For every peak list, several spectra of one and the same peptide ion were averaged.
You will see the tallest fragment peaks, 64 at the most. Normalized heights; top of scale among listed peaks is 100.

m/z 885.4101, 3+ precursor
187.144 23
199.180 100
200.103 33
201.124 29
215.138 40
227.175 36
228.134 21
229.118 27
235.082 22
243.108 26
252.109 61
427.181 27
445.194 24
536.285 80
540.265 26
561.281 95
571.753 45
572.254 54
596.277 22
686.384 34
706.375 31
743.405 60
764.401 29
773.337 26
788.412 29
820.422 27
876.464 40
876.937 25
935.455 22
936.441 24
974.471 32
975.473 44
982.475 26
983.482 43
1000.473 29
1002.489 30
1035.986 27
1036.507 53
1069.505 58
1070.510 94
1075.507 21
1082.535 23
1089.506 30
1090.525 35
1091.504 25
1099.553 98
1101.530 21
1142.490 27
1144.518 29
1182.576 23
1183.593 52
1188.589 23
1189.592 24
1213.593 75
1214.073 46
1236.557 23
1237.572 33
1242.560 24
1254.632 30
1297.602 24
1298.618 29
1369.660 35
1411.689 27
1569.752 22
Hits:
* HEFPN[+0.9840]FQGN[+0.9840]AVIN[+0.9840]FTDANVPYTR | fairly confident
Modifications: deamidation on N5, deamidation on N9 and deamidation on N13
Molecular formula: C120H168N30O39
Matched intensity: 13%
Species: Escherichia coli
Residues the ladder does not order: H1-F6, Q7-V11, A17-V19, P20-R23
Explained peaks:
ion	m/z
y4	536.285
b6	773.337
y7	820.422
y8	935.455
y9	1036.507
y10	1183.593
y11	1298.618
y12	1411.689

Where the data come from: Organism: Escherichia coli. Note that fragmentation was by HCD.